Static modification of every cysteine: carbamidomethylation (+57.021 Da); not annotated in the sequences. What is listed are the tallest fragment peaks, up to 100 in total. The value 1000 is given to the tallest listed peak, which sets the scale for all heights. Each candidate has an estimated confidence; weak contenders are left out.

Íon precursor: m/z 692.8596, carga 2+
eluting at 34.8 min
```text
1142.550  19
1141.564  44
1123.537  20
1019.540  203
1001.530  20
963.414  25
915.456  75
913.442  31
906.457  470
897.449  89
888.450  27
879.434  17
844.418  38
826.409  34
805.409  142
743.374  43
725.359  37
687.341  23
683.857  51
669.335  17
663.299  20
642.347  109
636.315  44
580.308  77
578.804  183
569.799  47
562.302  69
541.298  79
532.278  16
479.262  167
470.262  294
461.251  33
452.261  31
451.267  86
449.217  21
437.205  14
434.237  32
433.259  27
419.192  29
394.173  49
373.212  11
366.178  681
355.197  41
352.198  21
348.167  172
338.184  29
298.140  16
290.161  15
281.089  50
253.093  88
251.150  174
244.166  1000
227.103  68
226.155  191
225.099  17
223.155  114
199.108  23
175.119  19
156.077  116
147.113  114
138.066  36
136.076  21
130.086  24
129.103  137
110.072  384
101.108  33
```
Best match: LDHLTYTAPEPK (confidence 0.99)
Modified residues: none; Calculated monoisotopic mass: 1383.7034 Da; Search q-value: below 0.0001; Neutral mass: 1383.705 Da; Order not fixed by the main ion series: none
Fragment ions:
mz,ion
101.11,imm. K
110.07,imm. H
129.10,y1-H2O
130.09,y1-NH3
136.08,imm. Y
147.11,y1
199.11,int(PE-CO)
223.16,int(HL-CO)
225.10,int(DH-CO)
226.16,y2-H2O
227.10,int(PE)
244.17,y2
251.15,int(HL)
253.09,int(DH)
298.14,int(APE)
338.18,a3
348.17,b3-H2O
352.20,int(HLT)
355.20,y3-H2O
366.18,b3
373.21,y3
437.21,int(TYTA)
451.27,a4
461.25,b4-H2O
470.26,y4
479.26,b4
541.30,y5
562.30,b5-H2O
569.80,y10-H2O 2+
578.80,y10 2+
580.31,b5
636.32,y11 2+
642.35,y6
683.86,parent-H2O 2+
725.36,b6-H2O
743.37,b6
805.41,y7
826.41,b7-H2O
844.42,b7
888.45,y8-H2O
897.45,b8-H2O
906.46,y8
915.46,b8
1001.53,y9-H2O
1019.54,y9
1123.54,b10-H2O
1141.56,b10

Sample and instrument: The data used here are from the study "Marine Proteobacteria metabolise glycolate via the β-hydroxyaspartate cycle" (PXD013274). Taxon: Paracoccus denitrificans PD1222. Sample conditions: strain: PD1222; material: cells; time: mid-exponential phase; extract: SDS lysate, tryptic peptides (SP3). Proteolysis was carried out with trypsin. MS instrument: Q Exactive.